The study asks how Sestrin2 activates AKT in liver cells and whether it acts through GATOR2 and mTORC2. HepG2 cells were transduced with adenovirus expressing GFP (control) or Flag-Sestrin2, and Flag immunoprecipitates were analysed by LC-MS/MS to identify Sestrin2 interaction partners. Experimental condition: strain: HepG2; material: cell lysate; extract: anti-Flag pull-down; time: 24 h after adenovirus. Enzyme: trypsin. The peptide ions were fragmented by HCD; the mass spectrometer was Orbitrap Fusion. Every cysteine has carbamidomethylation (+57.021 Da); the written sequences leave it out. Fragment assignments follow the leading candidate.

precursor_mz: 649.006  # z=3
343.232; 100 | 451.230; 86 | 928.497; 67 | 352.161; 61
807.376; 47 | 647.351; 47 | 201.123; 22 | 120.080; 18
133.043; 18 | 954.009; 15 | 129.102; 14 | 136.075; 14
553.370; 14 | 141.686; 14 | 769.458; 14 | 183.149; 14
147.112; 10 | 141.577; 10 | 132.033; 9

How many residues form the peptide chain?
It contains 17 residues.

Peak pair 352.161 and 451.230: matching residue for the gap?
The distance between the peaks is 99.069, which fits the residue mass of valine (V), 99.068.

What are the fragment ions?
129.102 y1-H2O; 133.043 immonium C(cam); 147.112 y1; 343.232 y3; 352.161 b3; 451.230 b4; 553.370 y5; 647.351 b6; 807.376 b7; 928.497 y8

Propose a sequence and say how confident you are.
DVHVPVCPLCNTPIPVK (99%)

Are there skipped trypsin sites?
Missed cleavages: none.